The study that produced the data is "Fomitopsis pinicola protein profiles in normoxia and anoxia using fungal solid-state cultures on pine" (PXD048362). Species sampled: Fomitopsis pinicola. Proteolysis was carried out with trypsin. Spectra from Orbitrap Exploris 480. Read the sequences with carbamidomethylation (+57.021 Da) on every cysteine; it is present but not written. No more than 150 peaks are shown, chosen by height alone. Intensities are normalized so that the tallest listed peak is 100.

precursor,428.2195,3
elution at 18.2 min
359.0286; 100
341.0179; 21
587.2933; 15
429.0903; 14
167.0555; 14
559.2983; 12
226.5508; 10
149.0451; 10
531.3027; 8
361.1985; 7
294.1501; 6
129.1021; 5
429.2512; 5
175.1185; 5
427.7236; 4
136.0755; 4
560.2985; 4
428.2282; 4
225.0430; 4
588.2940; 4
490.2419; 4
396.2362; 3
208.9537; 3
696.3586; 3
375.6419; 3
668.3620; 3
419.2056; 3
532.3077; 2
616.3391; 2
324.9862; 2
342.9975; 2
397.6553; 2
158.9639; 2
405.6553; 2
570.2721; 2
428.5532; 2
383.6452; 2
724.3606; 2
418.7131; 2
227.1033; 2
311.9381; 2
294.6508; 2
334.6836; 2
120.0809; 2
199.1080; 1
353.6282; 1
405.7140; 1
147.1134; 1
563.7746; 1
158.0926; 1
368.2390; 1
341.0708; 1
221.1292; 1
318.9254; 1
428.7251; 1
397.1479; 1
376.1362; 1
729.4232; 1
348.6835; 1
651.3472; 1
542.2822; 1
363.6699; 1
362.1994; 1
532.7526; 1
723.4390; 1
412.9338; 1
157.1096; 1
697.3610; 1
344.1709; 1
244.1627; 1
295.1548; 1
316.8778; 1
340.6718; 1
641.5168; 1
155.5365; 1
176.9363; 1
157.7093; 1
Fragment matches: 175.1185 y1, 361.1985 y2, 490.2419 y3, 587.2933 y4, 294.1501 y4^2+, 724.3606 y5, 563.7746 y9^2+, 396.2362 b4, 559.2983 b5, 696.3586 b6, 348.6835 b6^2+, 157.1096 y1-H2O, 158.0926 y1-NH3, 344.1709 y2-NH3, 570.2721 y4-NH3, 368.2390 a4, 531.3027 a5, 668.3620 a6, 136.0755 imm. Y, 294.6508 y4^2+ 13C, 295.1548 y4^2+ 13C2, 362.1994 y2 13C, 532.3077 a5 13C, 560.2985 b5 13C, 588.2940 y4 13C, 697.3610 b6 13C
Peptide call: RPAAYHPEWR (almost certain)
Modified residues: none
Formula: C59H83N19O14
Theoretical neutral mass: 1281.6367 Da
Mass error: -0.0 ppm
Backbone bonds with an ion: 7 of 9
Protein match: Phospholipase (FOMPIDRAFT_1039435, S8ER13)
Stretches of unproven order: P2-A4